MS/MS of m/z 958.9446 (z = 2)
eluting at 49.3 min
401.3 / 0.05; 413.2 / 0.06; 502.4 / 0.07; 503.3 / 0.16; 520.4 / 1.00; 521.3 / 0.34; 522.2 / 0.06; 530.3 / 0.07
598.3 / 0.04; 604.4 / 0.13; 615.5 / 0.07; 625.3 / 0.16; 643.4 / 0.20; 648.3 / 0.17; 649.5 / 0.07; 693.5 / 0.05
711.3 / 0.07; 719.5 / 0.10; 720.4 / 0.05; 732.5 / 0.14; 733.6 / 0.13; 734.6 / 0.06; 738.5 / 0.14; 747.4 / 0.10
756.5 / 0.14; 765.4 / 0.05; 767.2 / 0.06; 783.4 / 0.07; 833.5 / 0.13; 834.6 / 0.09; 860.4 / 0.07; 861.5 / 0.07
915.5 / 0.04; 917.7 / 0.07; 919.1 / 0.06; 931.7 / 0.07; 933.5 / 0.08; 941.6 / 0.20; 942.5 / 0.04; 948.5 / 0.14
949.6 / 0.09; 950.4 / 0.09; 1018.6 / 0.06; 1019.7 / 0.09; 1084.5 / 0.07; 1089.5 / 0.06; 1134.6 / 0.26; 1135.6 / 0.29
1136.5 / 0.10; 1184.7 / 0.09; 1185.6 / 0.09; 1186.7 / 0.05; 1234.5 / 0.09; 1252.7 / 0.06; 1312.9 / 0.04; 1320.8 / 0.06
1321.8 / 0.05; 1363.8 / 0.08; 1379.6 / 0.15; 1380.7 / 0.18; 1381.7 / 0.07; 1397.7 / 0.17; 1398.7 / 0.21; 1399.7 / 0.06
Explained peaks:
| m/z | ion |
|---|---|
| 502.4 | y4-H2O |
| 503.3 | y4-NH3 |
| 520.4 | y4 |
| 521.3 | y4 M+1 |
| 648.3 | y5 |
| 649.5 | y5 M+1 |
| 719.5 | y6 |
| 720.4 | y6 M+1 |
| 765.4 | b8-H2O |
| 783.4 | b8 |
| 833.5 | y7 |
| 834.6 | y7 M+1 |
| 948.5 | y8 |
| 949.6 | y8 M+1 |
| 1084.5 | b10 |
| 1134.6 | y9 |
| 1252.7 | b12-NH3 |
| 1320.8 | y11 |
| 1321.8 | y11 M+1 |
| 1379.6 | b13-H2O |
| 1380.7 | b13-NH3 |
| 1381.7 | b13-NH3 M+1 |
| 1397.7 | b13 |
Best candidate: YSTTGSSVWDNAQPTFR (99%)
Modified residues: none; Chemical formula: C84H121N23O29; Calculated mass: 1915.8701 Da; Share of listed intensity explained: 48%; Cleavages seen: 7 of 16; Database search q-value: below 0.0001; Source protein: Amidophosphoribosyltransferase (purF, U1GEA0); Location: 96-112; Species: Cutibacterium granulosum; Observed mass: 1915.875 Da; Order taken from the database: Y1-S6, S7-V8, P14-R17

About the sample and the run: Sample from Cutibacterium granulosum DSM 20700. Protease used: trypsin. Fragmentation: CID; instrument: Orbitrap Fusion Lumos. Expect fragment mass errors of up to 0.5 m/z.